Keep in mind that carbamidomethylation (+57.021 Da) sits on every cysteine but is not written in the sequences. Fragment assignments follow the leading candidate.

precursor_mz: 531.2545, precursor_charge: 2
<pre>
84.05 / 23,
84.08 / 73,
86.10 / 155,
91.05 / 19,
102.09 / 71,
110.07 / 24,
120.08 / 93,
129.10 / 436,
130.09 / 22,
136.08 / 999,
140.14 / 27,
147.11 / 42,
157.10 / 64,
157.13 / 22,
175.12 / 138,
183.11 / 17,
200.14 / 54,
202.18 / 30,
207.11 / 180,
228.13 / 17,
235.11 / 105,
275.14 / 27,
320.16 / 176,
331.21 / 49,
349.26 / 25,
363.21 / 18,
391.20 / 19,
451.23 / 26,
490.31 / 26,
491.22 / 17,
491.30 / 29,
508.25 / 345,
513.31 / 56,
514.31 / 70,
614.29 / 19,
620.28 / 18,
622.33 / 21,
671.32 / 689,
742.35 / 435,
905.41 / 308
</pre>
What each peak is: 175.12 -> y1 +R, 451.23 -> y3 +FE, 508.25 -> y4 +G, 671.32 -> y5 +Y, 742.35 -> y6 +A, 905.41 -> y7 +Y, 157.10 -> b2 +GV, 320.16 -> b3 +Y, 391.20 -> b4 +A, 491.22 -> y4-NH3, 129.10 -> a2, 363.21 -> a4, 207.11 -> internal YA-CO, 235.11 -> internal YA, 84.05 -> immonium E-H2O, 120.08 -> immonium F, 136.08 -> immonium Y
Putative peptide: GVYAYGFER
Chance of being right: 99%
Modifications: none | Elemental formula: C50H68N12O14 | Precursor error: -3.2 ppm | Matched intensity: 82% | Cleavages seen: 6 of 8 | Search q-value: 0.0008 | From protein: ATP-dependent RNA helicase eIF4A (BJF96_g2161, A0A2J8CBQ1) | Position in protein: 38-46 | Taxon: Verticillium dahliae | Neutral mass: 1060.494 Da

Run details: The sample was taken from Verticillium dahliae JR2. Recorded for this sample: strain: JR2; material: mycelium; medium: potato dextrose medium; time: 72 h growth; extract: GFP-Trap affinity pull-down. The enzyme used for digestion was trypsin. Spectra were acquired on Q Exactive HF. These are deconvoluted peaks, so an ion of higher charge, the precursor included, can appear at its 1+ m/z.